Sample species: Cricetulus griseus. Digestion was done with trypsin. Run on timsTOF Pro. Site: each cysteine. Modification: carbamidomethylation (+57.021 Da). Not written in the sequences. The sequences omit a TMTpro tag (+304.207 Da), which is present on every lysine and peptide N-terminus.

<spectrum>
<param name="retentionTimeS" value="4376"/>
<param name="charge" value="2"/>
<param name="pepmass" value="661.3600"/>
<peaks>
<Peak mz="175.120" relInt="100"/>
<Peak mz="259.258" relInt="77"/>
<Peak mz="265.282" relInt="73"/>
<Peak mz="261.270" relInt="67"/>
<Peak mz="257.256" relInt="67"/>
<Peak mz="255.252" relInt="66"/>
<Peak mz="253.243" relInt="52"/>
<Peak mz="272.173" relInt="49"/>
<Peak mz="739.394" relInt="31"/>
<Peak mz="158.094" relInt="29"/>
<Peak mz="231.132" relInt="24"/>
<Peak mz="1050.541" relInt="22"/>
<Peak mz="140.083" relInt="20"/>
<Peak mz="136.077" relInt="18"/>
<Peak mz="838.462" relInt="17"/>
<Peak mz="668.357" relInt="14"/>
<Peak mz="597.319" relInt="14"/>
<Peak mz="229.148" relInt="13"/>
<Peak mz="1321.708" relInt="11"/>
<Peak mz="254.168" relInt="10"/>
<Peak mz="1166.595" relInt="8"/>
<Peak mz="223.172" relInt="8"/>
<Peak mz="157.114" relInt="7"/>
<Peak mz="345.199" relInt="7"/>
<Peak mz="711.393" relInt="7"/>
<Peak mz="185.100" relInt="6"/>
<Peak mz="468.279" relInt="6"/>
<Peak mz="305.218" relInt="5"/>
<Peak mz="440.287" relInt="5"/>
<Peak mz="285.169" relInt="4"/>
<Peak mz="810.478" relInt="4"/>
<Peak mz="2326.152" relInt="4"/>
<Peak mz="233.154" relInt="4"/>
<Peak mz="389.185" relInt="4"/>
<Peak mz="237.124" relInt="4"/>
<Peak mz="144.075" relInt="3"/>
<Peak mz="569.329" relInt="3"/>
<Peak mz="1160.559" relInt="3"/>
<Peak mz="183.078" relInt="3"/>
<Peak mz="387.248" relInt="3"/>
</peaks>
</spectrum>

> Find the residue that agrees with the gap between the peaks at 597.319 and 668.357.
The gap amounts to 71.038; the matching residue is alanine (A) at residue mass 71.037.

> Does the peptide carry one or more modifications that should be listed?
No modification to report.

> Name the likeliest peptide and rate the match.
YEAAVPDPR (prob. 99%)

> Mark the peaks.
imm(Y): 136.077
y1-NH3: 158.094
y1: 175.120
y2: 272.173
a1: 440.287
b1: 468.279
a2: 569.329
b2: 597.319
b3: 668.357
b4: 739.394
b5: 838.462
b7: 1050.541
prec: 1321.708

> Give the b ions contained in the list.
b1, b2, b3, b4, b5 and b7.

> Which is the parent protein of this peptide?
Beta-1,4-glucuronyltransferase 1 (B4gat1, G3I2H6), residues 163 to 171.

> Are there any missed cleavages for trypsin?
The peptide contains none.

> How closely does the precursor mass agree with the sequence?
Taking 661.3572 as the calculated m/z, the error equals +4.2 ppm.